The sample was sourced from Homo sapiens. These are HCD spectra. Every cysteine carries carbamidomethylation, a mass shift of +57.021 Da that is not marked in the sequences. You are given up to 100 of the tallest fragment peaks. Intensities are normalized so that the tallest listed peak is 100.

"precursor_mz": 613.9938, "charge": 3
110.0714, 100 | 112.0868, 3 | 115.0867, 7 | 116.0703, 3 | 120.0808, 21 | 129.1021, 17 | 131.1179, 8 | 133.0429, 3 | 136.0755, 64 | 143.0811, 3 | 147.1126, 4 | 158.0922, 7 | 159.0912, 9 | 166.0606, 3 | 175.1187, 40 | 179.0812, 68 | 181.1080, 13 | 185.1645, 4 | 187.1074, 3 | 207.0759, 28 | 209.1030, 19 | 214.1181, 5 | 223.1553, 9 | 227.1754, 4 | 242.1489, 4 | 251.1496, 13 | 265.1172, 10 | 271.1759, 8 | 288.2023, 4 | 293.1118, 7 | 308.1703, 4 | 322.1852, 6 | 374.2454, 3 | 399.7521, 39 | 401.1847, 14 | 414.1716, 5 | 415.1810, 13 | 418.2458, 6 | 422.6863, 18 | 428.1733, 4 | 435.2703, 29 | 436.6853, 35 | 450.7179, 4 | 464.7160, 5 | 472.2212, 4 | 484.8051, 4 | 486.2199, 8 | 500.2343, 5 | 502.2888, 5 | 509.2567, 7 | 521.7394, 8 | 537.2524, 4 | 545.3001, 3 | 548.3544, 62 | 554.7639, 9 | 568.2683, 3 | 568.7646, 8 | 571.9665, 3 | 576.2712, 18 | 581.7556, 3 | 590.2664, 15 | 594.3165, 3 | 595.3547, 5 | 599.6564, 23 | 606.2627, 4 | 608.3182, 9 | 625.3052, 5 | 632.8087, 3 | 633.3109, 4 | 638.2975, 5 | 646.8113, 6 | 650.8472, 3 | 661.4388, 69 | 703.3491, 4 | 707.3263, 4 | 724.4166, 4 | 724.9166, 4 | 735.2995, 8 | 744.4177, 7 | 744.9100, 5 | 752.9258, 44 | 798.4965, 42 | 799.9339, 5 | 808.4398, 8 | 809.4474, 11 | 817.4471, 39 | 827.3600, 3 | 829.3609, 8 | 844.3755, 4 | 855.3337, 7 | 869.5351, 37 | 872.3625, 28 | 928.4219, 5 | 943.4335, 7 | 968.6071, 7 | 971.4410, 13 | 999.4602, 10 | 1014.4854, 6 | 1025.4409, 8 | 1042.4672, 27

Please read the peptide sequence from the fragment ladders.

The precursor, m/z 613.9938 with charge state 3+, has neutral mass 1838.960 Da.

y ions: C-terminus first, starting mass water plus a proton (19.018):
y1 175.1187: +156.1009 = R
y2 288.2023: +113.0836 = L/I
y3 435.2703: +147.0680 = F
y4 548.3544: +113.0841 = L/I
y5 661.4388: +113.0844 = L/I
y6 798.4965: +137.0577 = H
y7 869.5351: +71.0386 = A
y8 968.6071: +99.0720 = V
From the final y ion to the full peptide (MH+): 871.36 = a stretch that the mass alone does not identify

The b series is read from the N-terminus and starts from a proton (1.007):
b1 207.0759: +206.0686 = Y with the terminal +43.01
b? 606.2627: +399.1868 = a stretch that the mass alone does not identify
b? 735.2995: +129.0368 = E
b? 872.3625: +137.0630 = H
b? 1042.4672: +170.1047 = a mass that would fit A + V, or G + L/I

Sequence with mass gaps: [+43.0058]-Y[399.1868]EHVAHLLFLR. L stands for leucine or isoleucine, which have the same mass.

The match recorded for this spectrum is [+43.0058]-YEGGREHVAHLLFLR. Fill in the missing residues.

EGGR accounts for the 399.1868 gap (calc. 399.187).
The peptide's calculated mass is 1838.954 Da.

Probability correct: 0.99
Peak labels: Imm-H = 110.0714; Imm-R-NH3 = 112.0868; Imm-F = 120.0808; Imm-Y = 136.0755; y1-NH3 = 158.0922; y1 = 175.1187; a1 = 179.0812; int AH-CO = 181.1080; b1 = 207.0759; int AH = 209.1030; int HL-CO = 223.1553; int LL = 227.1754; int HL = 251.1496; y2-NH3 = 271.1759; y2 = 288.2023; int HVA = 308.1703; int AHL = 322.1852; int LLF = 374.2454; y6++ = 399.7521; y3-NH3 = 418.2458; b7-NH3++ = 428.1733; y3 = 435.2703; b7++ = 436.6853; y8++ = 484.8051; b8++ = 486.2199; y13+++ = 502.2888; b9++ = 521.7394; y14+++ = 545.3001; y4 = 548.3544; b10-NH3++ = 581.7556; b10++ = 590.2664; b5 = 606.2627; precursor-NH3+++ = 608.3182; b11-NH3++ = 638.2975; b11++ = 646.8113; y5 = 661.4388; b12++ = 703.3491; y12++ = 724.4166; y12++ iso1 = 724.9166; b6 = 735.2995; y13-NH3++ = 744.4177; y13++ = 752.9258; y6 = 798.4965; y14-H2O++ = 808.4398; y14++ = 817.4471; b7-NH3 = 855.3337; y7 = 869.5351; b7 = 872.3625; y8 = 968.6071; b9-NH3 = 1025.4409; b9 = 1042.4672